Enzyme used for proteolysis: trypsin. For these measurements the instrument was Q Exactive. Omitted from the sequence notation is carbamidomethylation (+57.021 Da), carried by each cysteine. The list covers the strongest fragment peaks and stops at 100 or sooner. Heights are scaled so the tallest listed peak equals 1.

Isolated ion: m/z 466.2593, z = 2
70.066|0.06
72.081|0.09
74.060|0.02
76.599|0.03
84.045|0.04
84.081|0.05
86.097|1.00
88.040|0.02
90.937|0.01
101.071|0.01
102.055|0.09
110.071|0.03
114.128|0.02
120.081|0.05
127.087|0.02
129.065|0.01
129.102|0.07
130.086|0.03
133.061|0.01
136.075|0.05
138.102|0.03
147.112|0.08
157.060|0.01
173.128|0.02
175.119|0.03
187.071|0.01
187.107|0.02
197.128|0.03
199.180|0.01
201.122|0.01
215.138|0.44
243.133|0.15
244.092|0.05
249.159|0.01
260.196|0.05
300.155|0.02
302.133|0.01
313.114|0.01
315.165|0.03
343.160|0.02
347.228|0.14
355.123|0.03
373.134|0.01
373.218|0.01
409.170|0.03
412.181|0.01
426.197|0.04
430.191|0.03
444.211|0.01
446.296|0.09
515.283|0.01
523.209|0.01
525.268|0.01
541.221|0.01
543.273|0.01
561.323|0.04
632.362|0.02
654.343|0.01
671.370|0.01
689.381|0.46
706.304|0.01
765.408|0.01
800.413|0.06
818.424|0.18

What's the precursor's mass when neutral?
Neutral mass: 930.504 Da; formula: (m/z − 1.00728) × 2.

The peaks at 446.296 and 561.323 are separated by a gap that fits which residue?
Observed 115.027, residue mass 115.027, matched to aspartate (D).

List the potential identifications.
LEGADVSLK, 0.99

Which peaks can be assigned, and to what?
72.081 [immonium V], 84.045 [immonium E-H2O], 84.081 [immonium K-NH3], 86.097 [immonium L/I], 88.040 [immonium D], 101.071 [int. GA-CO], 102.055 [immonium E], 129.065 [int. GA], 129.102 [y1-H2O], 130.086 [y1-NH3], 147.112 [y1], 173.128 [int. SL-CO], 187.071 [int. EG], 187.107 [int. VS], 201.122 [int. SL], 215.138 [a2], 243.133 [b2], 244.092 [int. GAD], 260.196 [y2], 300.155 [b3], 302.133 [int. DVS], 343.160 [int. GADV], 347.228 [y3], 373.134 [int. EGAD], 446.296 [y4], 561.323 [y5], 632.362 [y6], 671.370 [y7-H2O], 689.381 [y7], 800.413 [y8-H2O], 818.424 [y8]

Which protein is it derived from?
AHNAK nucleoprotein (AHNAK, A0A8C0MJ24), residues 5519 to 5527.

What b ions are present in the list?
b2 and b3.